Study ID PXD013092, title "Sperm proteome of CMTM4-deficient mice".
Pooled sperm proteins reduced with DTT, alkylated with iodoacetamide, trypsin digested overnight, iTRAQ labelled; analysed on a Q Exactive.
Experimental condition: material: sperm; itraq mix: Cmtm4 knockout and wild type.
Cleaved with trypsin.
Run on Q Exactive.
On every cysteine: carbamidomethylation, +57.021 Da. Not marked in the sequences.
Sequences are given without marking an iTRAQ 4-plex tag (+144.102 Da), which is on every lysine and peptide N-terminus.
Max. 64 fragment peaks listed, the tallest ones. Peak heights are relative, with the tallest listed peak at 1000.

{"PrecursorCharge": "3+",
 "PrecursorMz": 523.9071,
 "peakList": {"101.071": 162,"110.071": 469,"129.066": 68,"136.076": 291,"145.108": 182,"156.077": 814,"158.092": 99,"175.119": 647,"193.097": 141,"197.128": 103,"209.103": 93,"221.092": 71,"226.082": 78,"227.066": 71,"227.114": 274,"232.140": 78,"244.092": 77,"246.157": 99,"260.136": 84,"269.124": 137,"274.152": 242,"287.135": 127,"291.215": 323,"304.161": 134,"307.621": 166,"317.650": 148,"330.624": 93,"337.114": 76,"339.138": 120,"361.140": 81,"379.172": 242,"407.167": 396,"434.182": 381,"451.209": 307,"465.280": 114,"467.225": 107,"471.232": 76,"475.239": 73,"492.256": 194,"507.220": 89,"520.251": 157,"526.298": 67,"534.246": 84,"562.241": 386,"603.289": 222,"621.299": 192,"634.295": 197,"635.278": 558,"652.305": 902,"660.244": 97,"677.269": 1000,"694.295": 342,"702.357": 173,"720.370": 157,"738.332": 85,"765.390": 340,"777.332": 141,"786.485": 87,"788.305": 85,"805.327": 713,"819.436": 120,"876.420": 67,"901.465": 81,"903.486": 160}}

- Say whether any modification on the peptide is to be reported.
  Modifications to report: none.

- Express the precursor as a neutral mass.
  The m/z less the proton mass (1.00728), all multiplied by 3, is 1568.699 Da.

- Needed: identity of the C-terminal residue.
  Arginine [R].

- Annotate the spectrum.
  * 175.12 = y1 +R
* 304.16 = y2 +E
* 467.23 = y3 +Y
* 652.31 = y5 +QG
* 765.39 = y6 +L
* 274.15 = b1 +E
* 434.18 = b2 +C
* 562.24 = b3 +Q
* 677.27 = b4 +D
* 805.33 = b5 +Q
* 158.09 = y1-NH3
* 287.14 = y2-NH3
* 507.22 = y4-NH3
* 634.30 = y5-H2O
* 635.28 = y5-NH3
* 317.65 = y5-H2O++
* 876.42 = y7-NH3
* 660.24 = b4-NH3
* 788.31 = b5-NH3
* 246.16 = a1
* 534.25 = a3
* 777.33 = a5
* 193.10 = GY-CO internal
* 221.09 = GY internal
* 244.09 = QD internal
* 101.07 = immonium Q
* 136.08 = immonium Y
* 145.11 = whole tag

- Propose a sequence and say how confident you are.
  ECQDQLQGYER, firm, 99%

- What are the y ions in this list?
  y1, y2, y3, y5 and y6.

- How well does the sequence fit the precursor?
  Calculated m/z: 523.9076; error: -1.0 ppm.

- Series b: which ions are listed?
  b1, b2, b3, b4 and b5.

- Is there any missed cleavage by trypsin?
  No missed sites.